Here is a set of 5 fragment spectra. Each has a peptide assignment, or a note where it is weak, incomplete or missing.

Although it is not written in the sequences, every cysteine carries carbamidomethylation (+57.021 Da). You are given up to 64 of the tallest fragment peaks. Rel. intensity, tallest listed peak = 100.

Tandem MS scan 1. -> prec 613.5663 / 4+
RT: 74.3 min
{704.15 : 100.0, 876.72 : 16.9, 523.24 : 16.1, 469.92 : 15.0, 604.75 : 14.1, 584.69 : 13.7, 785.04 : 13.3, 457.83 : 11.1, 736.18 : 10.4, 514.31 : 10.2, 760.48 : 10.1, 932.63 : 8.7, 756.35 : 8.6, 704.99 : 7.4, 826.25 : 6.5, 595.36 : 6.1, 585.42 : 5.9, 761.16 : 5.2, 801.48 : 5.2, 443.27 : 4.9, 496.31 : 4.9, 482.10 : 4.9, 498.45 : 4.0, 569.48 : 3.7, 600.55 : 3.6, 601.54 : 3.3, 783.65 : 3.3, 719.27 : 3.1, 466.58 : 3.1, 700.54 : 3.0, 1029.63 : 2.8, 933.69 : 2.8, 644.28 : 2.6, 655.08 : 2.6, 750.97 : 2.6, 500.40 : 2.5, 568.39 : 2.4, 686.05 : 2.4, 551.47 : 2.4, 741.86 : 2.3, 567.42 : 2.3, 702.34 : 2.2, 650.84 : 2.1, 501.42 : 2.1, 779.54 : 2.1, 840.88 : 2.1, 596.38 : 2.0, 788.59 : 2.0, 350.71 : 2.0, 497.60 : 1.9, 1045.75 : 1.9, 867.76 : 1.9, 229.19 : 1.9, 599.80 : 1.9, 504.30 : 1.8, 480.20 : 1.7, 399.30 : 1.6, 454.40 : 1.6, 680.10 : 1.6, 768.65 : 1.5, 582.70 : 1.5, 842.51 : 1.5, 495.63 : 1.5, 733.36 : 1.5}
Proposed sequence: VEGAFPVTMLPGDGVGPELMHAVK (prob. 99%)
Stretches of unproven order: E2-V7, P11-G12, G14-V15, G16-L19, M20-K24
Fragment assignments:
469.92,y14(3+)
567.42,y5-18
568.39,y5-17
569.48,y11(2+)
584.69,y17(3+)
585.42,y5
600.55,b12(2+)
700.54,b7
704.15,y14(2+)
736.18,b15(2+)
760.48,y15(2+)
785.04,y23(3+)
801.48,b8
826.25,y16(2+)
876.72,y17(2+)
932.63,b9
933.69,b9+i

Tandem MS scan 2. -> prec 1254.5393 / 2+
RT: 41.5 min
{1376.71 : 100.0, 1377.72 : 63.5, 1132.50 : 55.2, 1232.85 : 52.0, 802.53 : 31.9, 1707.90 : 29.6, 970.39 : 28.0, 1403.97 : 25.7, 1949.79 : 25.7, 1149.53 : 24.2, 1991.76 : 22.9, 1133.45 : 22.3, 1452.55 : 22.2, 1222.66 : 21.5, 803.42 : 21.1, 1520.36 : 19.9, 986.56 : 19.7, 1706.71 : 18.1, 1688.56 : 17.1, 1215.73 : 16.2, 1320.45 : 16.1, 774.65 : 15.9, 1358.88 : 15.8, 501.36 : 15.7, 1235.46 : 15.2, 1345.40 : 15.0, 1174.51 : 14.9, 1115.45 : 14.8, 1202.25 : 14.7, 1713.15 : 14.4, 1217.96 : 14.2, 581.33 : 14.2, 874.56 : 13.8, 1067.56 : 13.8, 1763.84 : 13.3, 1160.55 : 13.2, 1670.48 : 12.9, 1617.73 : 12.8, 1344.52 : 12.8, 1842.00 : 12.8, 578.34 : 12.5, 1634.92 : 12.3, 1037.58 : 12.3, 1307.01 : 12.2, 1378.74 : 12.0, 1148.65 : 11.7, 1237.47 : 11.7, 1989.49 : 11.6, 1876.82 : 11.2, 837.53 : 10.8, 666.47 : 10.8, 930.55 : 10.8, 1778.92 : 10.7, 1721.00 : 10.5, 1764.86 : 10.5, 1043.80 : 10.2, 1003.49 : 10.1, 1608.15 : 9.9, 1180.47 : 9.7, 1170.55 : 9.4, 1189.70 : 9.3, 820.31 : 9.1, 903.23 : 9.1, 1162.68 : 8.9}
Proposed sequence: RVSVCAETFNPDEEEEDNDPR (prob. 90%)
Stretches of unproven order: R1-E7, T8-N10, P11-D12, E16-D17, N18-R21
Fragment assignments:
501.36,y4
802.53,b7
874.56,y7
1003.49,y8
1115.45,y9-17
1132.50,y9
1133.45,y9+i
1344.52,y11
1376.71,b12
1377.72,b12+i
1617.73,b14-17
1634.92,b14
1706.71,y14
1763.84,b15
1764.86,b15+i

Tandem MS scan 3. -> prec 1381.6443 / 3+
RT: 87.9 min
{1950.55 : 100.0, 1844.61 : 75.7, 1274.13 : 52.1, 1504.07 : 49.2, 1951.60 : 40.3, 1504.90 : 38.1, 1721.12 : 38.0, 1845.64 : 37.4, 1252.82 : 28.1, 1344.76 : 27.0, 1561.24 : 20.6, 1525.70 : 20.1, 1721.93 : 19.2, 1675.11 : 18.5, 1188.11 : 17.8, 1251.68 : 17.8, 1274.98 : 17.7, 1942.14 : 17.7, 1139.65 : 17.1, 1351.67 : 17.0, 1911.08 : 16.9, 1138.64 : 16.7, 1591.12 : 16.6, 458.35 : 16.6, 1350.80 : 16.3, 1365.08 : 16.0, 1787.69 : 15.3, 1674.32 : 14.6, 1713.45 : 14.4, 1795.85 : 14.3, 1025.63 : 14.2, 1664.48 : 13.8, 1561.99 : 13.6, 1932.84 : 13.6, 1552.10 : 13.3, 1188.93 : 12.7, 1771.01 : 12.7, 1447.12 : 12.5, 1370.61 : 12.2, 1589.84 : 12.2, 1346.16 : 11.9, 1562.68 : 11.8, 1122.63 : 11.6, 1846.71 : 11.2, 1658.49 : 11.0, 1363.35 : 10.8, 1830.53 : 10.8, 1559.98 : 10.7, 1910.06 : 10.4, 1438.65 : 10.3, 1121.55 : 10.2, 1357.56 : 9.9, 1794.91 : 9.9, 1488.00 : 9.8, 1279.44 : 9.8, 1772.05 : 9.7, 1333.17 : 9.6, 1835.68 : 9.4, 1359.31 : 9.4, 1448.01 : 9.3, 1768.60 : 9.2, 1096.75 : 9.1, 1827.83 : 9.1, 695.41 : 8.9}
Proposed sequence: IPDPSTWNLNPDASYVYFCANETVHGVEFDFVPDVK (prob. 60%); something unlisted (prob. 40%)
Fragment assignments:
458.35,y4
1096.75,y19-18(2+)
1138.64,b10
1251.68,y11
1350.80,b12
1351.67,b12+i
1447.12,b25(2+)
1488.00,y13
1771.01,b16
1772.05,b16+i

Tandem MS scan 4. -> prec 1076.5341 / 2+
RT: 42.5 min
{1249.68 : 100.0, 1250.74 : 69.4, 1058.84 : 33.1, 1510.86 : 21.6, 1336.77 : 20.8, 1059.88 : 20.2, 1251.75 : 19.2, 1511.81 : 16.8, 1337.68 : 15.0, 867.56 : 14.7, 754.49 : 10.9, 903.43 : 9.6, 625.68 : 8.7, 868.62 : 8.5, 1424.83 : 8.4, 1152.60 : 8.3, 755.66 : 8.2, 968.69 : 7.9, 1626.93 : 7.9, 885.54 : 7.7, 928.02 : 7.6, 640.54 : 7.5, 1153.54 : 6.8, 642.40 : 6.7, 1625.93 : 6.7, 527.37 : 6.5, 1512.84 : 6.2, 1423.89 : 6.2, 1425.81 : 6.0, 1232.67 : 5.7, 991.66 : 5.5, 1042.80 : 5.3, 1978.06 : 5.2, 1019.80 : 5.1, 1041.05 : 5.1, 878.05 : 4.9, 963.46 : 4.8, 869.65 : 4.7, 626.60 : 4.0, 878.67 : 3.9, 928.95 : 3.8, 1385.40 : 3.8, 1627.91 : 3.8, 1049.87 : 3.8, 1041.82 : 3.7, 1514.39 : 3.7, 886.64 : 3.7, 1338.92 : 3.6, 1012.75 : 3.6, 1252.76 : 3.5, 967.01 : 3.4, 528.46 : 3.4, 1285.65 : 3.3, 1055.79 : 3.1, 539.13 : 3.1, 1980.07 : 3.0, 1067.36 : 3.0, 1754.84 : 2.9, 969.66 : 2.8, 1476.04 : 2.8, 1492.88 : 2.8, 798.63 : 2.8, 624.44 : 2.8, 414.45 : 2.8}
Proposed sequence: LGGAVEDSSSPPSTLNLSGAHR (prob. 99%)
Stretches of unproven order: L1-G2, G3-V5, E6-D7, L17-H21
Fragment assignments:
624.44,b7-18
625.68,y12(2+)
640.54,y6
642.40,b7
754.49,y7
798.63,b9-18
867.56,y8
868.62,y8+i
878.05,y17(2+)
885.54,b10-18
886.64,b10-18+i
903.43,b10
968.69,y9
969.66,y9+i
991.66,y20(2+)
1055.79,y10
1152.60,y11
1153.54,y11+i
1232.67,y12-17
1249.68,y12
1250.74,y12+i
1285.65,b14
1336.77,y13
1337.68,y13+i
1423.89,y14
1492.88,y15-18
1510.86,y15
1511.81,y15+i
1754.84,y17
1978.06,b21

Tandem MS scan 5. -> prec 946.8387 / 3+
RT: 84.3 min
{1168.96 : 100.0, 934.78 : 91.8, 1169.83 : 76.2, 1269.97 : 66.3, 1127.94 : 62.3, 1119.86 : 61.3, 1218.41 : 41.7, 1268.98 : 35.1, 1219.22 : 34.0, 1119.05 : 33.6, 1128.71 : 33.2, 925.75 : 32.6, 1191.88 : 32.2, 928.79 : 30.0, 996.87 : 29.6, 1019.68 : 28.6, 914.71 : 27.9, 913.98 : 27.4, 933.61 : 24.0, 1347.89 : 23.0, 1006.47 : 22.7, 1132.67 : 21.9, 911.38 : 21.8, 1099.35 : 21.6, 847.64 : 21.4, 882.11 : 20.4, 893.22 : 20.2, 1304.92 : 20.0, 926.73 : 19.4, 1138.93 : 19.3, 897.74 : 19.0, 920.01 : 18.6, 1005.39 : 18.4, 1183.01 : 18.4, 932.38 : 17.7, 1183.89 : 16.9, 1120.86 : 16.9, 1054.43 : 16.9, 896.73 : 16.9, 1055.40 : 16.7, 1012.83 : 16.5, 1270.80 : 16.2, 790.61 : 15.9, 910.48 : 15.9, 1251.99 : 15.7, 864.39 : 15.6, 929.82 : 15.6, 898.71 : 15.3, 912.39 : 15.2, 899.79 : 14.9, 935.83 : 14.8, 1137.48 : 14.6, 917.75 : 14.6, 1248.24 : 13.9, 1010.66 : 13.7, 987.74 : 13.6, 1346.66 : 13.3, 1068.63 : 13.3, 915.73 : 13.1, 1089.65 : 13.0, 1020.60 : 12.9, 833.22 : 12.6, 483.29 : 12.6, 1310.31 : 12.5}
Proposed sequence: MVLLQGGEALPFSHLILATGSTGPFPGK (prob. 90%)
Stretches of unproven order: M1-V2, G7-E8, A9-L10, P11-I16, A18-T19, T22-F25, P26-K28
Fragment assignments:
790.61,y8
847.64,y9
913.98,y18(2+)
996.87,b19(2+)
1006.47,y20(2+)
1012.83,b10
1019.68,y11
1020.60,y11+i
1068.63,b21(2+)
1099.35,y22(2+)
1127.94,y23(2+)
1132.67,y12
1191.88,y24(2+)
1248.24,y25(2+)
1269.97,b25(2+)
1304.92,y26(2+)

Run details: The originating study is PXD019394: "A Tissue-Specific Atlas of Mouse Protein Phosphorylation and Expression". Sample species: Mus musculus. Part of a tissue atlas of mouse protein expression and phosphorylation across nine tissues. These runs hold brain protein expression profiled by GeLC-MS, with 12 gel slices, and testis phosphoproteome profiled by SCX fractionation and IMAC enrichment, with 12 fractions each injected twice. Digested with trypsin. Instrument: LTQ Orbitrap; fragmentation: CID. Expect fragment mass errors of up to 0.5 m/z.